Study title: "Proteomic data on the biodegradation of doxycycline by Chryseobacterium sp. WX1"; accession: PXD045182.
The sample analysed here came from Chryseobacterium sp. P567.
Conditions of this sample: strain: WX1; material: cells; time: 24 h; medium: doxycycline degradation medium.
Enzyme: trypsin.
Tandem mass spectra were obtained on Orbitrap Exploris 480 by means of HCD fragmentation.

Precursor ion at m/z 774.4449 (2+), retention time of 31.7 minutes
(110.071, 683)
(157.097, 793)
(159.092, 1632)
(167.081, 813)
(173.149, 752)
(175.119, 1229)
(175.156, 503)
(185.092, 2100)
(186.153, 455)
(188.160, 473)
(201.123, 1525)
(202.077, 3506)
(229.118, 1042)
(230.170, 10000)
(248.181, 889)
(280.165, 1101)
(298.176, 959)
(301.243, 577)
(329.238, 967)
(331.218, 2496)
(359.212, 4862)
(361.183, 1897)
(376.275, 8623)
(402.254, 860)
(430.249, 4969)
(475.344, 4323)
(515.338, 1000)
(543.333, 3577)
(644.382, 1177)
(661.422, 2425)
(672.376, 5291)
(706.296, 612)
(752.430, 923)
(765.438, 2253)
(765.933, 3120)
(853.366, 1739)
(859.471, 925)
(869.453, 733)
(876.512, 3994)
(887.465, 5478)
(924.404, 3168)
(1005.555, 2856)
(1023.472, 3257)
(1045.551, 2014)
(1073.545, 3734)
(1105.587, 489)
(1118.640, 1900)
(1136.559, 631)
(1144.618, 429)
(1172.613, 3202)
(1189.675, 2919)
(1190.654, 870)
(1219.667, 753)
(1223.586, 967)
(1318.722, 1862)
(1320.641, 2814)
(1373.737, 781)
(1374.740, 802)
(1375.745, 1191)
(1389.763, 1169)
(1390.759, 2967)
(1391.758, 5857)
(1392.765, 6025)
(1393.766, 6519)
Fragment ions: {"230.170": "cleaved tag", "376.275": "y1", "887.465": "b6", "672.376": "b4", "430.249": "b2", "359.212": "b1", "475.344": "y2", "876.512": "y5", "1073.545": "b7", "543.333": "b3", "1172.613": "b8", "765.933": "p-NH3^2+", "1189.675": "y8", "1005.555": "y6", "331.218": "a1", "661.422": "y3", "765.438": "p-H2O^2+", "1045.551": "a7", "1118.640": "y7", "159.092": "immonium W", "644.382": "a4", "515.338": "a3", "859.471": "a6", "402.254": "a2", "869.453": "b6-H2O", "1144.618": "a8"}
Top candidate: [+229.1629]-EALETNWVK[+229.1629] - firm
Error: -0.5 ppm
Backbone bonds with an ion: 7 of 8